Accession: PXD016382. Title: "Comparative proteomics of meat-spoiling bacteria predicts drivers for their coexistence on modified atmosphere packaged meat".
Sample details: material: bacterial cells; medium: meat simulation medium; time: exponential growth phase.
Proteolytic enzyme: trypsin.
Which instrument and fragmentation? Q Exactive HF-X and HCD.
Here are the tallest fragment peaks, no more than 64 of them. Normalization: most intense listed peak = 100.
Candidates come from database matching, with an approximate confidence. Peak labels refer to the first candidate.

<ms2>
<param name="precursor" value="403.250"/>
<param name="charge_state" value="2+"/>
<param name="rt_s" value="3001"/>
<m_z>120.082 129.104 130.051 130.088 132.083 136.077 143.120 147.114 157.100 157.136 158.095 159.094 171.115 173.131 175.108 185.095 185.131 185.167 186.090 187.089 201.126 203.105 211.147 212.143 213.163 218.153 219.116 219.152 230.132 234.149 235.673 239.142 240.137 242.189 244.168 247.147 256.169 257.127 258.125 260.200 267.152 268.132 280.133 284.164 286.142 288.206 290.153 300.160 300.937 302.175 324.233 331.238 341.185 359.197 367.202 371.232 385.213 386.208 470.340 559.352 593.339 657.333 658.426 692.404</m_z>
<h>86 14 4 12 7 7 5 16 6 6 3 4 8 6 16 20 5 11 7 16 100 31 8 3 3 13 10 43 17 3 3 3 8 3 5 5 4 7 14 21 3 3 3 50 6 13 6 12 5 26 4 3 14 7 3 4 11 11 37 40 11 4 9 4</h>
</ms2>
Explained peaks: y1 +K at 147.114, y2 +L at 260.200, y5 +GLE at 559.352, y6 +V at 658.426, b2 +FV at 247.147, y1-H2O at 129.104, y1-NH3 at 130.088, y2-H2O at 242.189, y3-H2O at 371.232, a2 at 219.152, int. GLE at 300.160, F immonium at 120.082
Putative peptide: FVGLELK (confidence 0.95)
Chemical formula: C39H64N8O10 | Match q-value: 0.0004 | Organism: Leuconostoc gelidum | Precursor neutral mass: 804.485 Da | Stretches of unproven order: G3-E5